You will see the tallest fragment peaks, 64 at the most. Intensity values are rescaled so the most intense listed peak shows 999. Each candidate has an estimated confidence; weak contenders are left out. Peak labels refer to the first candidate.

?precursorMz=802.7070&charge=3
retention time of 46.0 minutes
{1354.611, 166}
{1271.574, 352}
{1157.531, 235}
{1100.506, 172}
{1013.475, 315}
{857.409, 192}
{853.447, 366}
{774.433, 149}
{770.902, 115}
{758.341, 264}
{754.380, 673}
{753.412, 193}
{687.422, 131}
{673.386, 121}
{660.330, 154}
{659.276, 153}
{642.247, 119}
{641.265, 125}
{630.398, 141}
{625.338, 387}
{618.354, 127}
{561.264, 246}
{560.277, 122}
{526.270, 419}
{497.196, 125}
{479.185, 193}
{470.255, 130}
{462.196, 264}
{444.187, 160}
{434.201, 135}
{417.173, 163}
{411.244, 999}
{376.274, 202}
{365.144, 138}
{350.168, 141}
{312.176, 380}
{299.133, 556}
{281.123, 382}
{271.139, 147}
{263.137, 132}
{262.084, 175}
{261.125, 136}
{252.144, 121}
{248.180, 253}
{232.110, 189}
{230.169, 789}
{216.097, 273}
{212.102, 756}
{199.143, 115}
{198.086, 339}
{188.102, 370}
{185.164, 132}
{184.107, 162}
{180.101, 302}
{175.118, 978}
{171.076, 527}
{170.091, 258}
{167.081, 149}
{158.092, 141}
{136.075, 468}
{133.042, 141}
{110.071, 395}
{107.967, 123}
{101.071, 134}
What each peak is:
| m/z | ion |
|---|---|
| 101.07 | a1+ |
| 110.07 | imm H |
| 133.04 | imm C(cam) |
| 136.08 | imm Y |
| 158.09 | y1-NH3+ |
| 175.12 | y1+ |
| 184.11 | internal-PN-CO |
| 188.10 | a2+ |
| 198.09 | b2-H2O+ |
| 199.14 | internal-VV |
| 212.10 | internal-PN |
| 216.10 | b2+ |
| 261.13 | internal-IM[+15.9949] |
| 262.08 | internal-M[+15.9949]N |
| 263.14 | internal-YV |
| 281.12 | internal-SPN-H2O |
| 299.13 | internal-SPN |
| 312.18 | y2+ |
| 350.17 | internal-SYV |
| 365.14 | internal-NSY |
| 411.24 | y3+ |
| 462.20 | internal-PNSY |
| 497.20 | b5-NH3+ |
| 526.27 | y4+ |
| 561.26 | internal-PNSYV |
| 625.34 | y5+ |
| 659.28 | b6-H2O+ |
| 660.33 | internal-PNSYVV |
| 754.38 | y6+ |
| 758.34 | b7-H2O+ |
| 853.45 | y7+ |
| 857.41 | b8-H2O+ |
| 1013.48 | y8+ |
| 1100.51 | y9+ |
| 1157.53 | y10+ |
| 1271.57 | y11+ |
| 1354.61 | y12-CH4SO+ |
Shortlist:
#1 QSPNSYVVIM[+15.9949]NGSC[+57.0215]VEVDVHR - 99%
Matched intensity: 69%
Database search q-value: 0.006
Precursor neutral mass: 2405.099 Da

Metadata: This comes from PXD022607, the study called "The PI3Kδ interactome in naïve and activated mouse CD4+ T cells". Organism of origin: Mus musculus. Sample details: material: CD4+ T cell blasts; extract: streptavidin affinity purification; mixed: p110δ-AviTag vs control pull-down, unstimulated vs TCR-stimulated. The digesting enzyme was trypsin. Instrument = Q Exactive Plus; fragmentation = HCD.